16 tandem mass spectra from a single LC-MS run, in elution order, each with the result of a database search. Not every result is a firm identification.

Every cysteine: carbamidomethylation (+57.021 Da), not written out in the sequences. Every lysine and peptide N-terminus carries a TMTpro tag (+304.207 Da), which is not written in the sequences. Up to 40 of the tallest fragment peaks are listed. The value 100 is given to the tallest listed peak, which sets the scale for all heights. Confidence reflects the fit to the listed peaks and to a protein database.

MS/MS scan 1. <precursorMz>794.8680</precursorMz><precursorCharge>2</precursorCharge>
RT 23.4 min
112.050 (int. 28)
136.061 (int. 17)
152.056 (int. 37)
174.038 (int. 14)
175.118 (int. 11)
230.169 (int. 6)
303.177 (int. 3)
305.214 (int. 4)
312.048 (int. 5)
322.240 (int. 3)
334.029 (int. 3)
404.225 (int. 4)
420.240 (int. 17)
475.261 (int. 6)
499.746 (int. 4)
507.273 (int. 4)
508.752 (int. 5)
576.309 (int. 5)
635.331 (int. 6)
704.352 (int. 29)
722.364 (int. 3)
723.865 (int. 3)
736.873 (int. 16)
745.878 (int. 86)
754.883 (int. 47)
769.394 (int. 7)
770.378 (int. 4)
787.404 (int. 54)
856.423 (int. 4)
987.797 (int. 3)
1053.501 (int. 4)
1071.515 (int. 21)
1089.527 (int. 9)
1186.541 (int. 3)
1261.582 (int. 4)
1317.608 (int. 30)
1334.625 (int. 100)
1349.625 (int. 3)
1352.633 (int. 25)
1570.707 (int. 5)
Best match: DSQS[Phospho]PNTATQR (confidence 0.99)
Elemental formula: C54[13C]7H103N18[15N]2O27P | Precursor mass error: -0.0 ppm | Share of listed intensity explained: 41% | Taxon: Mus musculus | Residues the ladder does not order: P5-N6
Peak annotations: 175.118 [y1+]; 303.177 [y2+]; 404.225 [y3+]; 475.261 [y4+]; 576.309 [y5+]; 787.404 [y7+]; 420.240 [b1+]; 507.273 [b2+]; 635.331 [b3+]; 769.394 [y7-H2O+]; 770.378 [y7-NH3+]; 856.423 [y8-H3PO4+]; 1071.515 [y10-H3PO4+]; 704.352 [b4-H3PO4+]; 745.878 [parent-H3PO4++]; 305.214 [intact tag]

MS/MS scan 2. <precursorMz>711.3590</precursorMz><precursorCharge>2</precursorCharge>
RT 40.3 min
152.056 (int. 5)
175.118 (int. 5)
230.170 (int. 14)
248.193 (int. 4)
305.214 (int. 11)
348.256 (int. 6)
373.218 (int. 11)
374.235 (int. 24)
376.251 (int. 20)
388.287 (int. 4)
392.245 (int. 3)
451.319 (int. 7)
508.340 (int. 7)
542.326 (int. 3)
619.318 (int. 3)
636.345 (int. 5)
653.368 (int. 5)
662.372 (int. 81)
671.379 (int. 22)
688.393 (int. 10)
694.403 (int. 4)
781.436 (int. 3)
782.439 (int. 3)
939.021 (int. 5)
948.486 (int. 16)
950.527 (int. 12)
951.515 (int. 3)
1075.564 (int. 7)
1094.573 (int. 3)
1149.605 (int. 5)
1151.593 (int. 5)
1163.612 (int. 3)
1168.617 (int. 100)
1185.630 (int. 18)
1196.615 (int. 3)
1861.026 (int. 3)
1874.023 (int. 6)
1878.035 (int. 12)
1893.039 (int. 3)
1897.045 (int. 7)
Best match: APSQPPS[Phospho]PTR (confidence 0.90)
Elemental formula: C52[13C]7H98N15[15N]2O21P | Precursor mass error: -0.1 ppm | Share of listed intensity explained: 42% | Taxon: Mus musculus | Residues the ladder does not order: P2-Q4, P5-S7, P8-T9
Peak annotations: 175.118 [y1+]; 373.218 [y3+]; 376.251 [b1+]; 688.393 [b4+]; 636.345 [y6-H3PO4+]; 948.486 [y9-H3PO4+]; 542.326 [b3-H2O+]; 671.379 [b4-NH3+]; 951.515 [b7-H3PO4+]; 1149.605 [b9-H3PO4+]; 348.256 [a1+]; 662.372 [parent-H3PO4++]; 305.214 [intact tag]

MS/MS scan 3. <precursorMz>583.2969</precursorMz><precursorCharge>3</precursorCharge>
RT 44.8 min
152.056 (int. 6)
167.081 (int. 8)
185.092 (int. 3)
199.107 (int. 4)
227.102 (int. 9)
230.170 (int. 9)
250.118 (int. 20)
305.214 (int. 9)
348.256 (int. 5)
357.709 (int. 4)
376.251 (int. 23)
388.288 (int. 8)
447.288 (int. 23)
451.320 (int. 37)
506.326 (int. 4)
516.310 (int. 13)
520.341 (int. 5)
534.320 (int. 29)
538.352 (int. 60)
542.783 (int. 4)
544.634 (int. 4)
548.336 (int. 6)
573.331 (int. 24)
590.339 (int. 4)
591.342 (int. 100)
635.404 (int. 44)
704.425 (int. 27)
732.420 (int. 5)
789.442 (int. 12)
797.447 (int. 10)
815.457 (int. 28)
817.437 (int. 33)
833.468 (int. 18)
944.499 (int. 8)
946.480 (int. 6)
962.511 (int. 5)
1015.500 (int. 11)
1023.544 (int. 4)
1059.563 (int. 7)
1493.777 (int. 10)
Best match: AASGPEES[Phospho]PSK (confidence 0.99)
Elemental formula: C59[13C]14H121N14[15N]4O28P | Precursor mass error: +0.1 ppm | Share of listed intensity explained: 80% | Taxon: Mus musculus | Residues the ladder does not order: P5-E6
Peak annotations: 451.320 [y1+]; 538.352 [y2+]; 635.404 [y3+]; 376.251 [b1+]; 447.288 [b2+]; 534.320 [b3+]; 591.342 [b4+]; 817.437 [b6+]; 946.480 [b7+]; 520.341 [y2-H2O+]; 704.425 [y4-H3PO4+]; 833.468 [y5-H3PO4+]; 962.511 [y6-H3PO4+]; 1059.563 [y7-H3PO4+]; 516.310 [b3-H2O+]; 573.331 [b4-H2O+]; 1015.500 [b8-H3PO4+]; 348.256 [a1+]; 506.326 [a3+]; 789.442 [a6+]; 167.081 [PS-H2O internal]; 185.092 [PS internal]; 199.107 [PE-CO internal]; 227.102 [PE internal]; 305.214 [intact tag]

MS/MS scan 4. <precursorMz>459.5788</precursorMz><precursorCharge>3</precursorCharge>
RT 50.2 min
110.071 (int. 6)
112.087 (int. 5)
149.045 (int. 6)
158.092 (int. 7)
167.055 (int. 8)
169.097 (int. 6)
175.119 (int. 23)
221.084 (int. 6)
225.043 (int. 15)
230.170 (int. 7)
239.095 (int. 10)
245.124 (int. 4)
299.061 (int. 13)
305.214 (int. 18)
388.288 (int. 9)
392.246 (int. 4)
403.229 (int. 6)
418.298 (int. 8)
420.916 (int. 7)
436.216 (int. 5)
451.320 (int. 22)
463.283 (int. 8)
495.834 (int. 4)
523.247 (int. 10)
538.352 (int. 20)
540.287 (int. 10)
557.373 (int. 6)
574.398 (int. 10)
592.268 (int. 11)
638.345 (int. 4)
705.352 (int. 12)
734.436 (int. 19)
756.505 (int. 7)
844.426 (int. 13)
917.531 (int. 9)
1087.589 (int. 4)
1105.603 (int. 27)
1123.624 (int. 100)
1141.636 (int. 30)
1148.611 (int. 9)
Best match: IRLS[Phospho]SSSSR (confidence 0.95)
Elemental formula: C47[13C]7H99N16[15N]2O21P | Precursor mass error: +0.0 ppm | Share of listed intensity explained: 25% | Taxon: Mus musculus | Residues the ladder does not order: L3-S4
Peak annotations: 175.119 [y1+]; 436.216 [y4+]; 523.247 [y5+]; 418.298 [b1+]; 574.398 [b2+]; 158.092 [y1-NH3+]; 245.124 [y2-NH3+]; 592.268 [y6-H3PO4+]; 705.352 [y7-H3PO4+]; 557.373 [b2-NH3+]; 756.505 [b4-H3PO4+]; 112.087 [imm R-NH3]; 305.214 [intact tag]

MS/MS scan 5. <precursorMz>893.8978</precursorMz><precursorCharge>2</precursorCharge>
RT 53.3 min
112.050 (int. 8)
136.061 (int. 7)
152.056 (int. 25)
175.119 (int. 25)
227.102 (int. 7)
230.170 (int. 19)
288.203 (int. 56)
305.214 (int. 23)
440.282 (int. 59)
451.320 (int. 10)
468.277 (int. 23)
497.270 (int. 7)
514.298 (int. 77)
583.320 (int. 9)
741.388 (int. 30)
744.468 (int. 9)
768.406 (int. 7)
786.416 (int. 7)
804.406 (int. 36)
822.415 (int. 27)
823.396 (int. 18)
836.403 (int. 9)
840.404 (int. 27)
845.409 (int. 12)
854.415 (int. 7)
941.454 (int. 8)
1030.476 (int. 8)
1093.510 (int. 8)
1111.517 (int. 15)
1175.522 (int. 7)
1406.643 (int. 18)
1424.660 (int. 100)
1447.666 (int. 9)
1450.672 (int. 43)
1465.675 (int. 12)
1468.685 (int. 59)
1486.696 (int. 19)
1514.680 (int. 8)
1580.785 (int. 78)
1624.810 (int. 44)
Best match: YM[Oxidation]SSDTTS[Phospho]PELR (confidence 0.60) or YM[Oxidation]S[Phospho]SDTTSPELR (confidence 0.10) or YM[Oxidation]SS[Phospho]DTTSPELR (confidence 0.10) or YM[Oxidation]SSDT[Phospho]TSPELR (confidence 0.05)
Positional isomers that this scan does not fully resolve.
Taxon: Mus musculus
Peak annotations under the best match: 175.119 [y1+]; 288.203 [y2+]; 514.298 [y4+]; 468.277 [b1+]; 497.270 [y4-NH3+]; 583.320 [y5-H3PO4+]; 840.404 [b5-CH4SO+]; 941.454 [b6-CH4SO+]; 1175.522 [b8-H3PO4+]; 1514.680 [b11-H3PO4+]; 440.282 [a1+]; 305.214 [intact tag]

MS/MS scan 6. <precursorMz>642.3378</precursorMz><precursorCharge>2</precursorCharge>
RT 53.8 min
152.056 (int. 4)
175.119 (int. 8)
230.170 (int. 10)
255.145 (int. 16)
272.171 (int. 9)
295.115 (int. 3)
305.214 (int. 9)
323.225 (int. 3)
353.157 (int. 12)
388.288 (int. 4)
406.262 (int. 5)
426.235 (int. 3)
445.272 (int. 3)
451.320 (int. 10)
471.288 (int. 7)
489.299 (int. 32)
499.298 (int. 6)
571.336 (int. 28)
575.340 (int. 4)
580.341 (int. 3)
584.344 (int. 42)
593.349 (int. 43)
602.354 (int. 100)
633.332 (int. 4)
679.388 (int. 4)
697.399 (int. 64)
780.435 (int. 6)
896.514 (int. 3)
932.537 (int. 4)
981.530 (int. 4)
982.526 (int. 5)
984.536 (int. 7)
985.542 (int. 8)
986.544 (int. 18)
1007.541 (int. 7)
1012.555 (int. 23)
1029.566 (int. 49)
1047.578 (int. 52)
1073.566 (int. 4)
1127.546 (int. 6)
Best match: TT[Phospho]PTGGLPR (confidence 0.99)
Elemental formula: C46[13C]7H92N13[15N]2O19P | Precursor mass error: +0.3 ppm | Share of listed intensity explained: 33% | Taxon: Mus musculus | Residues the ladder does not order: P3-T4, G5-L7
Peak annotations: 175.119 [y1+]; 272.171 [y2+]; 499.298 [y5+]; 697.399 [y7+]; 406.262 [b1+]; 255.145 [y2-NH3+]; 679.388 [y7-H2O+]; 780.435 [y8-H3PO4+]; 489.299 [b2-H3PO4+]; 593.349 [parent-H3PO4++]; 633.332 [parent-H2O++]; 426.235 [PTGGL internal]; 305.214 [intact tag]

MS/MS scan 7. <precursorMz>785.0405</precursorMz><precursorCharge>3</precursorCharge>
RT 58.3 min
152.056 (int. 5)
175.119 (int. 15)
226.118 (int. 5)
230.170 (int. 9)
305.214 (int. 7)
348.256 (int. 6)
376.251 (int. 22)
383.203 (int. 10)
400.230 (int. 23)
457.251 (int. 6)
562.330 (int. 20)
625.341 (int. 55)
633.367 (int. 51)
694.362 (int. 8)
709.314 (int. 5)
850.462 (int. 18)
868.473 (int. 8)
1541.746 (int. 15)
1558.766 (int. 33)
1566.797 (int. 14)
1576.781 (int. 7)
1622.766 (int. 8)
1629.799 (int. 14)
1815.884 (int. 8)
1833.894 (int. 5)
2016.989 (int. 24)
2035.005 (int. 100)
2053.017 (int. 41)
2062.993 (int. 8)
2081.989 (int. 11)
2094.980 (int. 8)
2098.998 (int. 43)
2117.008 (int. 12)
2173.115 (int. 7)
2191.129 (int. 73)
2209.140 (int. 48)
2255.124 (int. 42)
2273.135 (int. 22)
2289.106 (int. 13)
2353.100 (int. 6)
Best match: AWAPPASSM[Oxidation]ADRS[Phospho]PQPQR (confidence 0.75) or AWAPPAS[Phospho]SM[Oxidation]ADRSPQPQR (confidence 0.10) or AWAPPASS[Phospho]M[Oxidation]ADRSPQPQR (confidence 0.05)
Positional isomers that this scan does not fully resolve.
Taxon: Mus musculus
Peak annotations under the best match: 175.119 [y1+]; 400.230 [y3+]; 625.341 [y5+]; 376.251 [b1+]; 562.330 [b2+]; 633.367 [b3+]; 383.203 [y3-NH3+]; 694.362 [y6-H3PO4+]; 850.462 [y7-H3PO4+]; 1622.766 [y15-H3PO4+]; 348.256 [a1+]; 2353.100 [parent+]; 305.214 [intact tag]

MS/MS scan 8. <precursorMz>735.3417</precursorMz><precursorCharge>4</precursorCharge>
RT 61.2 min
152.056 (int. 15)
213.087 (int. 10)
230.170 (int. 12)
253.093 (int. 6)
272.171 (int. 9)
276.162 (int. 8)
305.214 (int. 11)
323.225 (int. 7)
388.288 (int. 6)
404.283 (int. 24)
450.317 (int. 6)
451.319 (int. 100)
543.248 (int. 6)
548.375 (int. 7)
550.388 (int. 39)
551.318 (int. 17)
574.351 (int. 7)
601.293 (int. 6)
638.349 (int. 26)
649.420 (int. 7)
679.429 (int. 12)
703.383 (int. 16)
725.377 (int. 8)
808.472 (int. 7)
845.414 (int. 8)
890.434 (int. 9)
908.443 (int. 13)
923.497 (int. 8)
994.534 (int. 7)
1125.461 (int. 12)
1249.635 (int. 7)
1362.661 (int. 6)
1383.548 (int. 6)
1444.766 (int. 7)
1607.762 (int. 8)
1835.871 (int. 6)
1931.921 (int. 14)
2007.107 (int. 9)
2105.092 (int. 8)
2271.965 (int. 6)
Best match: VM[Oxidation]SSS[Phospho]NPDLTGSHCAADEEVK (confidence 0.85) or VM[Oxidation]SS[Phospho]SNPDLTGSHCAADEEVK (confidence 0.10)
Positional isomers that this scan does not fully resolve.
Elemental formula: C105[13C]14H195N28[15N]4O47PS2 | Precursor mass error: -0.2 ppm | Share of listed intensity explained: 61% | Taxon: Mus musculus | Residues the ladder does not order: S5-P7, D8-L9, T10-S12, H13-A15
Peak annotations under the best match: 451.319 [y1+]; 550.388 [y2+]; 679.429 [y3+]; 808.472 [y4+]; 923.497 [y5+]; 994.534 [y6+]; 1362.661 [y9+]; 1607.762 [y12+]; 1835.871 [y14+]; 404.283 [b1+]; 551.318 [b2+]; 638.349 [b3+]; 725.377 [b4+]; 574.351 [b3-CH4SO+]; 908.443 [b6-H3PO4+]; 213.087 [PD internal]; 305.214 [intact tag]

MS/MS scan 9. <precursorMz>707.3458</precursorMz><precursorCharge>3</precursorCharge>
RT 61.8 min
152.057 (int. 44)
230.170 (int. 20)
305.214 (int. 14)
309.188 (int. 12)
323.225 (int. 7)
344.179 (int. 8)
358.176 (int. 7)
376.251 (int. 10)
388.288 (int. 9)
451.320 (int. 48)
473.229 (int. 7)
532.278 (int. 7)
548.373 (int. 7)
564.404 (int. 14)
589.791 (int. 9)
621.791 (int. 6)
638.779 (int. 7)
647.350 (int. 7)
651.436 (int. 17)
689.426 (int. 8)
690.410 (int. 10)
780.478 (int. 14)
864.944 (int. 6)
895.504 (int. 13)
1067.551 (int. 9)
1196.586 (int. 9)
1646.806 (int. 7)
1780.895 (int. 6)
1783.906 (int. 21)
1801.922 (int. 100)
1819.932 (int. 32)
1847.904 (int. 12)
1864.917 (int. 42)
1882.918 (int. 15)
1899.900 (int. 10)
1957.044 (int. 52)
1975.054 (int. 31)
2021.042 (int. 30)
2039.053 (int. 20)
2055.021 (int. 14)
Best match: S[Phospho]RSFTM[Oxidation]DDESLK (confidence 0.50) or SRS[Phospho]FTM[Oxidation]DDESLK (confidence 0.50)
Positional isomers that this scan does not fully resolve.
Taxon: Mus musculus
Peak annotations under the best match: 451.320 [y1+]; 564.404 [y2+]; 651.436 [y3+]; 780.478 [y4+]; 895.504 [y5+]; 358.176 [b3++]; 309.188 [b3-H3PO4++]; 473.229 [b5-H2O++]; 621.791 [b8-H3PO4++]; 305.214 [intact tag]

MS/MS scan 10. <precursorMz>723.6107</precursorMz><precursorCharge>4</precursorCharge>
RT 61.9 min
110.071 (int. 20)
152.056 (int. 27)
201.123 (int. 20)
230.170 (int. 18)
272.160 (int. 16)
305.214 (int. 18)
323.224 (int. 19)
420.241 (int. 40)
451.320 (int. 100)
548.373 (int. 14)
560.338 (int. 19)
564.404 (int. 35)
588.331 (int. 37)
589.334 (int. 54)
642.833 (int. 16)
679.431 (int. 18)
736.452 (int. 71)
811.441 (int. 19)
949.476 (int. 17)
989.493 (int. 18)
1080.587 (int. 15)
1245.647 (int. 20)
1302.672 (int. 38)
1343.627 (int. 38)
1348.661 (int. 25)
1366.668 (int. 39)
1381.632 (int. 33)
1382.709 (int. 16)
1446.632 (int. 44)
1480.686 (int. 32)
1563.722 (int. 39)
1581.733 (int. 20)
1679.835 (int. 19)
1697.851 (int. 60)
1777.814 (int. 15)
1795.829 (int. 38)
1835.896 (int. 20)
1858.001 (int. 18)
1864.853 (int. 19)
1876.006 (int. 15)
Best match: RRVSS[Phospho]DEEHTVDSCIGDIK (confidence 0.55) or RRVS[Phospho]SDEEHTVDSCIGDIK (confidence 0.30)
Positional isomers that this scan does not fully resolve.
Taxon: Mus musculus
Peak annotations under the best match: 451.320 [y1+]; 564.404 [y2+]; 679.431 [y3+]; 736.452 [y4+]; 1343.627 [b8+]; 1480.686 [b9+]; 1581.733 [b10+]; 1795.829 [b12+]; 1245.647 [b8-H3PO4+]; 1382.709 [b9-H3PO4+]; 1563.722 [b10-H2O+]; 1697.851 [b12-H3PO4+]; 1777.814 [b12-H2O+]; 1864.853 [b13-H2O+]; 201.123 [TV internal]; 110.071 [imm H]; 305.214 [intact tag]

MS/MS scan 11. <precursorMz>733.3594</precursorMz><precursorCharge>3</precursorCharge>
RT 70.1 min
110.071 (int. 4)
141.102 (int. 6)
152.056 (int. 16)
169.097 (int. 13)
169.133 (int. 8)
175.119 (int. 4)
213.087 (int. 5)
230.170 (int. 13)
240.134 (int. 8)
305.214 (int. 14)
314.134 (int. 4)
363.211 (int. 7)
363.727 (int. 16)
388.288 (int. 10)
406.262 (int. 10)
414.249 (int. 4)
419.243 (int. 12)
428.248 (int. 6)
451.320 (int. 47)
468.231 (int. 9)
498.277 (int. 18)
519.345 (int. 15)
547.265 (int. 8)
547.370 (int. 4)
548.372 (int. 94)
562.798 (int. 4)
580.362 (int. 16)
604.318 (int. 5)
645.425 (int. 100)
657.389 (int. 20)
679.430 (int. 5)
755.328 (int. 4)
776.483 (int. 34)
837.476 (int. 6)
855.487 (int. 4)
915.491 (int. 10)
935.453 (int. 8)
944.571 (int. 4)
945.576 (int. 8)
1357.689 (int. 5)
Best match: TLS[Phospho]S[Phospho]PTGTETNPPK (confidence 0.35) or TLSS[Phospho]PTGTET[Phospho]NPPK (confidence 0.15) or TLSS[Phospho]PTGT[Phospho]ETNPPK (confidence 0.15) or TLSS[Phospho]PT[Phospho]GTETNPPK (confidence 0.10) or none of these (confidence 0.25)
Positional isomers that this scan does not fully resolve.
Peak annotations under the best match: 451.320 [y1+]; 548.372 [y2+]; 645.425 [y3+]; 406.262 [b1+]; 519.345 [b2+]; 305.214 [intact tag]

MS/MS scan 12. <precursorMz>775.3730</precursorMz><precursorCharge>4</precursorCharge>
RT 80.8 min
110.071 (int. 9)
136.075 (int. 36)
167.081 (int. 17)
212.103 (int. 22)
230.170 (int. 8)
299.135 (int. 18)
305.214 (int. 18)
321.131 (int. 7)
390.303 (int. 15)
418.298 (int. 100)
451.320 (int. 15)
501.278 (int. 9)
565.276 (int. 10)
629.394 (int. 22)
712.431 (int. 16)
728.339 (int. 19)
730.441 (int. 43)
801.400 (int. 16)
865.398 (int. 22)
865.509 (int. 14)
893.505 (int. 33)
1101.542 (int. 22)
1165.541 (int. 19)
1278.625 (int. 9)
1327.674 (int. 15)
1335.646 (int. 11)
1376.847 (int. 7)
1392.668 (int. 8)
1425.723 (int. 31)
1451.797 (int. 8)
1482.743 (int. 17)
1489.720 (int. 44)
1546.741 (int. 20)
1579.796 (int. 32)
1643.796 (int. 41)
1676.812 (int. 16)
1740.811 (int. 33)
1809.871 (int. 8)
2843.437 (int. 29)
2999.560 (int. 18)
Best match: LPNTYPNSPS[Phospho]PGPGGLGGSVHYATM[Oxidation]AR (confidence 0.60) or LPNTYPNS[Phospho]PSPGPGGLGGSVHYATM[Oxidation]AR (confidence 0.40)
Positional isomers that this scan does not fully resolve.
Taxon: Mus musculus
Peak annotations under the best match: 565.276 [y5+]; 728.339 [y6+]; 865.398 [y7+]; 1165.541 [y11+]; 1278.625 [y12+]; 1335.646 [y13+]; 1392.668 [y14+]; 1489.720 [y15+]; 1546.741 [y16+]; 1643.796 [y17+]; 418.298 [b1+]; 629.394 [b3+]; 730.441 [b4+]; 893.505 [b5+]; 501.278 [y5-CH4SO+]; 801.400 [y7-CH4SO+]; 1101.542 [y11-CH4SO+]; 1425.723 [y15-CH4SO+]; 1482.743 [y16-CH4SO+]; 1579.796 [y17-CH4SO+]; 1809.871 [y19-H3PO4+]; 712.431 [b4-H2O+]; 390.303 [a1+]; 865.509 [a5+]; 212.103 [PN internal]; 299.135 [PNS internal]; 110.071 [imm H]; 136.075 [imm Y]; 305.214 [intact tag]

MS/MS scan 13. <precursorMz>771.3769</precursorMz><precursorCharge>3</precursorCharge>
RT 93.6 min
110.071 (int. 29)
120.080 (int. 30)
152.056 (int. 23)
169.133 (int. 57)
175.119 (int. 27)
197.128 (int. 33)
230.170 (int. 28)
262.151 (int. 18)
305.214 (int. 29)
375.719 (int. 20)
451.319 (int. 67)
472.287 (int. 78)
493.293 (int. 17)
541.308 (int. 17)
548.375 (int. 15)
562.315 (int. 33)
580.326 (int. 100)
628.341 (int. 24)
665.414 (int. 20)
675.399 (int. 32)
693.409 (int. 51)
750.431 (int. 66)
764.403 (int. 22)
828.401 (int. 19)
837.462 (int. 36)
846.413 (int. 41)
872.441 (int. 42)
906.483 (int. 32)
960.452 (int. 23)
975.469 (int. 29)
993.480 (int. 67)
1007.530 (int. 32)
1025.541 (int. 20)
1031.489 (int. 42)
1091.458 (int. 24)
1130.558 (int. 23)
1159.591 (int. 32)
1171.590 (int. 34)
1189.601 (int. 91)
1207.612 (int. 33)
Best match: STSIGSSTPVFSMSS[Phospho]PISR (confidence 0.95)
Elemental formula: C89[13C]7H160N23[15N]2O36PS | Precursor mass error: -0.1 ppm | Share of listed intensity explained: 67% | Taxon: Mus musculus | Residues the ladder does not order: S1-T2, S7-T8, P9-V10, F11-S15, P16-I17
Peak annotations: 175.119 [y1+]; 262.151 [y2+]; 472.287 [y4+]; 1091.458 [y9+]; 493.293 [b2+]; 580.326 [b3+]; 693.409 [b4+]; 750.431 [b5+]; 837.462 [b6+]; 1025.541 [b8+]; 541.308 [y5-H3PO4+]; 628.341 [y6-H3PO4+]; 846.413 [y8-H3PO4+]; 993.480 [y9-H3PO4+]; 1189.601 [y11-H3PO4+]; 562.315 [b3-H2O+]; 675.399 [b4-H2O+]; 906.483 [b7-H2O+]; 1007.530 [b8-H2O+]; 665.414 [a4+]; 169.133 [PV-CO internal]; 197.128 [PV internal]; 120.080 [imm F]; 305.214 [intact tag]

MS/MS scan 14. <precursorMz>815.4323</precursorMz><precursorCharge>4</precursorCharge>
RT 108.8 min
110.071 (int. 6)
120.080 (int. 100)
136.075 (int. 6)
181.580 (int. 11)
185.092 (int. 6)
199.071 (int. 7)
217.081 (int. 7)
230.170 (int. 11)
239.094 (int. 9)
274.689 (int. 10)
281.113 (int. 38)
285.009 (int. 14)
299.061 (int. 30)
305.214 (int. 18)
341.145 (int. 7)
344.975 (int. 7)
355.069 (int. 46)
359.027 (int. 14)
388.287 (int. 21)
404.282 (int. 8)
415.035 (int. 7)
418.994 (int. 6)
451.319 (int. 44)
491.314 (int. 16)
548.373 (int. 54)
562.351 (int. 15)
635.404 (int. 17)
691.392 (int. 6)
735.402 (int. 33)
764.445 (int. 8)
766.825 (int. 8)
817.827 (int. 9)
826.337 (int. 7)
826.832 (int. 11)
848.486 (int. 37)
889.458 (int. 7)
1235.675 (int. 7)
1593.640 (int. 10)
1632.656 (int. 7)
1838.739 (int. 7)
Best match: VSPM[Oxidation]LPSSSLEVS[Phospho]PVLPSSSLESPK (confidence 0.35) or VSPM[Oxidation]LPS[Phospho]SSLEVSPVLPSSSLESPK (confidence 0.20) or VSPM[Oxidation]LPSS[Phospho]SLEVSPVLPSSSLESPK (confidence 0.15) or VSPM[Oxidation]LPSSS[Phospho]LEVSPVLPSSSLESPK (confidence 0.15)
Positional isomers that this scan does not fully resolve.
Taxon: Mus musculus
Peak annotations under the best match: 451.319 [y1+]; 548.373 [y2+]; 274.689 [y2++]; 635.404 [y3+]; 764.445 [y4+]; 1235.675 [y9+]; 404.282 [b1+]; 491.314 [b2+]; 735.402 [b4+]; 848.486 [b5+]; 305.214 [intact tag]

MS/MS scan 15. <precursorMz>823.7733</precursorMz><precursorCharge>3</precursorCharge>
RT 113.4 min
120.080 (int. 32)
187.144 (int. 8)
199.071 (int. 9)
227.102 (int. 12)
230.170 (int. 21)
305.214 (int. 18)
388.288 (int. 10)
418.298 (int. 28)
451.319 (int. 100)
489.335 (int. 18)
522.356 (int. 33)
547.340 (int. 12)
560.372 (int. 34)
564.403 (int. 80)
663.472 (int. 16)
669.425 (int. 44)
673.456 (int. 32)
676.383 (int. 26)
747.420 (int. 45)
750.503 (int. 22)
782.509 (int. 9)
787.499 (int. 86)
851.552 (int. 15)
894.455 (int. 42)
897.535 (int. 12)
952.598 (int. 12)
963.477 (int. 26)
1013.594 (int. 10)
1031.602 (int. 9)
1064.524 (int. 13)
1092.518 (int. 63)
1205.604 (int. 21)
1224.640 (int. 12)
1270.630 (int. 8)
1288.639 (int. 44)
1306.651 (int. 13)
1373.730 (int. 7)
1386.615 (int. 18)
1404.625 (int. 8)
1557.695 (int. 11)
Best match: LEEAM[Oxidation]S[Phospho]ELTLTTSVLK (confidence 0.99)
Elemental formula: C92[13C]14H184N19[15N]4O38PS | Precursor mass error: -0.1 ppm | Share of listed intensity explained: 54% | Residues the ladder does not order: S6-T9
Peak annotations: 451.319 [y1+]; 564.403 [y2+]; 663.472 [y3+]; 750.503 [y4+]; 851.552 [y5+]; 952.598 [y6+]; 418.298 [b1+]; 547.340 [b2+]; 676.383 [b3+]; 747.420 [b4+]; 894.455 [b5+]; 1404.625 [b9+]; 963.477 [b6-H3PO4+]; 1092.518 [b7-H3PO4+]; 1205.604 [b8-H3PO4+]; 1306.651 [b9-H3PO4+]; 1386.615 [b9-H2O+]; 305.214 [intact tag]
Probably mixed in: LAALNPESNTSGLDIFAK [z=3] - 489.335 [b2+]; 522.356 [y2+]; 560.372 [b3+]; 669.425 [y3+]; 673.456 [b4+]; 782.509 [y4+]; 787.499 [b5+]; 897.535 [y5+]; 1013.594 [b7+]

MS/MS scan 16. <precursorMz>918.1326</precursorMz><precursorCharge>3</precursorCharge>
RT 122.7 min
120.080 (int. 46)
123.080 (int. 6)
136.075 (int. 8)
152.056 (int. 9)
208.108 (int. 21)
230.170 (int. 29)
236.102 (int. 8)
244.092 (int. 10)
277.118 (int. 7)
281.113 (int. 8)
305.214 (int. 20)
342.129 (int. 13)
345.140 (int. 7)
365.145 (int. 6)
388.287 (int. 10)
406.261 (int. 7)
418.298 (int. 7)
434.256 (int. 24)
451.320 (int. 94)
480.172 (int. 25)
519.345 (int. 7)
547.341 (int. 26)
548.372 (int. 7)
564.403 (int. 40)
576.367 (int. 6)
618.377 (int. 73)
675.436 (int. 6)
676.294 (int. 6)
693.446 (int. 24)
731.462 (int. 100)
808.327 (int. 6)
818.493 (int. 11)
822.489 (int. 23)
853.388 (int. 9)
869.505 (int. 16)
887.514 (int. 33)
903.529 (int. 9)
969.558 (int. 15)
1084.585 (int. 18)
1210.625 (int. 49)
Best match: ELALSS[Phospho]PEDLTQDFEELK (confidence 0.95)
Elemental formula: C106[13C]14H193N22[15N]4O44P | Precursor mass error: +0.3 ppm | Share of listed intensity explained: 71% | Taxon: Mus musculus | Residues the ladder does not order: S6-Q12
Peak annotations: 451.320 [y1+]; 564.403 [y2+]; 693.446 [y3+]; 822.489 [y4+]; 969.558 [y5+]; 1084.585 [y6+]; 434.256 [b1+]; 547.341 [b2+]; 618.377 [b3+]; 731.462 [b4+]; 818.493 [b5+]; 675.436 [y3-H2O+]; 887.514 [b6-H3PO4+]; 406.261 [a1+]; 519.345 [a2+]; 244.092 [QD internal]; 277.118 [FE internal]; 342.129 [PED internal]; 345.140 [TQD internal]; 120.080 [imm F]; 305.214 [intact tag]

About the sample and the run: Organism(s): Mus musculus. Proteins were proteolysed with trypsin. Source instrument: Orbitrap Fusion Lumos.